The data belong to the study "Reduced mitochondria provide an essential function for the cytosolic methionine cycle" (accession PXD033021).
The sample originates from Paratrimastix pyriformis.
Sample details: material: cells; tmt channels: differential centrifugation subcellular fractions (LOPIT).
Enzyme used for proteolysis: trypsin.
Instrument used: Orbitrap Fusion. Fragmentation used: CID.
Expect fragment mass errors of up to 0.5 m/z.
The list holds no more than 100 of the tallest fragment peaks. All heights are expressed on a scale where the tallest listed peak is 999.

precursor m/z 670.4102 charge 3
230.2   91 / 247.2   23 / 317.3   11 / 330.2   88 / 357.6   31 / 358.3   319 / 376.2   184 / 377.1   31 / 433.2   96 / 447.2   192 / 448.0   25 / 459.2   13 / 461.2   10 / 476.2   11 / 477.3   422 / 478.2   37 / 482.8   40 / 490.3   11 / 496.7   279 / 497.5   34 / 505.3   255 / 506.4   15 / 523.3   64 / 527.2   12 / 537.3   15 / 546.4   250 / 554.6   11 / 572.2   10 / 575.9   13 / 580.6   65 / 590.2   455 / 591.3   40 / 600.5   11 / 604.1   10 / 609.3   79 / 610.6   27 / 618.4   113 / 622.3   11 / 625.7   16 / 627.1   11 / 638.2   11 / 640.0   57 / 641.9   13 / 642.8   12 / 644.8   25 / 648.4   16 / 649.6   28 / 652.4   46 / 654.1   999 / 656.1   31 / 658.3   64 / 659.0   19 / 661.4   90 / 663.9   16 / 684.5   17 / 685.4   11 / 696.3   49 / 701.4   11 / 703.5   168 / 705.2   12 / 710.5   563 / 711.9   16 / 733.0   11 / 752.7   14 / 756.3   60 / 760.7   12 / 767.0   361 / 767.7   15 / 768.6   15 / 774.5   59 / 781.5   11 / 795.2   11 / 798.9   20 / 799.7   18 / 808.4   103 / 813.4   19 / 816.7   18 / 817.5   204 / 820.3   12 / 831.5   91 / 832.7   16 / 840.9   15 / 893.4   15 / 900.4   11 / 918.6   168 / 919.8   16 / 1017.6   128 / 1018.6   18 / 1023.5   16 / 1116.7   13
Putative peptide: [+229.1629]-GLIQDHVVSGALLTK[+229.1629] - confident, 99%
Modified residues: a TMT 6/10/11-plex tag on the N-terminus and a TMT 6/10/11-plex tag on K15
Molecular formula: C85[13C]8H159N21[15N]2O25
Theoretical neutral mass: 2008.2087 Da
Mass error: +0.1 ppm
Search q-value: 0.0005
Protein: DNA-directed RNA polymerase subunit (PAPYR_4329, A0ABQ8UK52)
Position in protein: 765-779
Neutral mass: 2008.209 Da
Peak assignments: 376.2 (y1) | 477.3 (y2) | 703.5 (y4) | 774.5 (y5) | 831.5 (y6) | 918.6 (y7) | 1017.6 (y8) | 756.3 (b5) | 447.2 (b6 2+) | 496.7 (b7 2+) | 546.4 (b8 2+) | 590.2 (b9 2+) | 618.4 (b10 2+) | 654.1 (b11 2+) | 710.5 (b12 2+) | 767.0 (b13 2+) | 817.5 (b14 2+) | 358.3 (y1-H2O) | 609.3 (b10-H2O 2+) | 644.8 (b11-H2O 2+) | 808.4 (b14-H2O 2+) | 377.1 (y1 isotope) | 478.2 (y2 isotope) | 832.7 (y6 isotope) | 1018.6 (y8 isotope)